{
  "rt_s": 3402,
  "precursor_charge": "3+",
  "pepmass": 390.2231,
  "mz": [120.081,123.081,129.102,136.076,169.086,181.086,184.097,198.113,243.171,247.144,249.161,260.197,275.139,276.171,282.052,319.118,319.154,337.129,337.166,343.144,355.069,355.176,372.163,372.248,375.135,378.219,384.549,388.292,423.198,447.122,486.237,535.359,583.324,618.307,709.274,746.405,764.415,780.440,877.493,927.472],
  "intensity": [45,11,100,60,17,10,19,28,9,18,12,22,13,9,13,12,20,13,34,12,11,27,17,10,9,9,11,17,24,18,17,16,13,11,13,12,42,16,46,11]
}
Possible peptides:
#1 KYPNMFKKI (99%)
Modified residues: none
Calculated monoisotopic mass: 1167.6474 Da
Share of listed intensity explained: 37%
Bonds covered: 5 of 8
Organism: Homo sapiens
Measured neutral mass: 1167.647 Da
Residues whose order the peaks leave open: K1-Y2, N4-M5, K8-I9
Labelled peaks:
120.081  immonium F
136.076  immonium Y
243.171  y2-NH3
260.197  y2
275.139  b2-NH3
343.144  int PNM
384.549  precursor-NH3^3
388.292  y3
486.237  b4-NH3
535.359  y4
618.307  int PNMFK
746.405  int PNMFKK
780.440  y6
877.493  y7

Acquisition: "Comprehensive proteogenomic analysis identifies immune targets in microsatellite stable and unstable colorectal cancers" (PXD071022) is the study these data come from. This sample is of Homo sapiens origin. The sample: material: primary tumor tissue (colon); clinical group: mucinous adenocarcinoma; extract: HLA class I peptides (W6/32 immunoprecipitation). Digestion: none; peptides measured without protease treatment. The instrument was Orbitrap Ascend.